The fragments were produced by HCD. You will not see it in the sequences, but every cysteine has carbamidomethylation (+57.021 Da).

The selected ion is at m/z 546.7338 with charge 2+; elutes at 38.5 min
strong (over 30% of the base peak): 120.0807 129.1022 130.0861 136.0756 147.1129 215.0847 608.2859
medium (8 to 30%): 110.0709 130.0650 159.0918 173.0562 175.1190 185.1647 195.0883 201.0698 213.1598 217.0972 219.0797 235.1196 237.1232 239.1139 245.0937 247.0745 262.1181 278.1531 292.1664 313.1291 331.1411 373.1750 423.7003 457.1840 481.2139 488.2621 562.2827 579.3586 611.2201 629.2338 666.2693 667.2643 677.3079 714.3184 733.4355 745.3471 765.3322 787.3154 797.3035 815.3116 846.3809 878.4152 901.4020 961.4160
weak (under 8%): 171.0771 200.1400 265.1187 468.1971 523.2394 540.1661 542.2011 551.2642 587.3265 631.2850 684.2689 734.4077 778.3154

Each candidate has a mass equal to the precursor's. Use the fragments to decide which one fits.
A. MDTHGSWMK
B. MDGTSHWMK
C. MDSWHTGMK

The peptide is MDTHGSWMK (A). How many b and y ions match? 13 for A, 9 for B and 8 for C.

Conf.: 99%
Assigned peaks: y1 = 147.1129; y2 = 278.1531; y4 = 551.2642; y5 = 608.2859; y6 = 745.3471; y6(2+) = 373.1750; y7(2+) = 423.7003; y8 = 961.4160; y8(2+) = 481.2139; b2 = 247.0745; b5 = 542.2011; b6 = 629.2338; b7 = 815.3116; y1-H2O = 129.1022; y1-NH3 = 130.0861; b6-H2O = 611.2201; b7-H2O = 797.3035; a2 = 219.0797; a7 = 787.3154; GSW-H2O internal = 313.1291; GSW internal = 331.1411; HGSW internal = 468.1971; immonium H = 110.0709; immonium W = 159.0918